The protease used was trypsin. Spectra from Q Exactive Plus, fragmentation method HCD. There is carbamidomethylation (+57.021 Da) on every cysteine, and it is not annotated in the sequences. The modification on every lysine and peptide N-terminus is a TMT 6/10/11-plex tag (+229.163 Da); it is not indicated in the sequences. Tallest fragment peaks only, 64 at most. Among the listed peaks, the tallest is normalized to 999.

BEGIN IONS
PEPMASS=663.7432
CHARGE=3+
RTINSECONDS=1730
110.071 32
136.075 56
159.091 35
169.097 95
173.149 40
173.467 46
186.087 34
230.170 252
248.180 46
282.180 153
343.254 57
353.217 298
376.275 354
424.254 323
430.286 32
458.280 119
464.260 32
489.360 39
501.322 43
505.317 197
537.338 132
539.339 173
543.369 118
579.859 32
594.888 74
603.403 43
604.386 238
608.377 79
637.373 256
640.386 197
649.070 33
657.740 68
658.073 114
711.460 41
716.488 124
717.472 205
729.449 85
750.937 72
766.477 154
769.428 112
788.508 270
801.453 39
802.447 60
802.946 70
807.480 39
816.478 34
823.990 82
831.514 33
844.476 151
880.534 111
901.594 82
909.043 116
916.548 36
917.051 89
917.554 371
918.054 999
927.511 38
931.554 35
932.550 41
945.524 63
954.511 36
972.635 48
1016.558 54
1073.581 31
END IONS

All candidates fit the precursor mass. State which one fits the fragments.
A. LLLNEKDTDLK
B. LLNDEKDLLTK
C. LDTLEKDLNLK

C fits best.

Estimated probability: 99%
Peak identities: 376.275: y1, 637.373: b7(2+), 230.170: intact tag, 766.477: y9(2+), 716.488: y4, 458.280: b2, 658.073: precursor-NH3(3+), 823.990: y10(2+), 594.888: y6(2+), 750.937: b9(2+), 657.740: precursor-H2O(3+), 343.254: b1, 603.403: y3, 489.360: y2, 807.480: b10(2+), 801.453: b5, 831.514: y5, 430.286: a2, 579.859: b6(2+)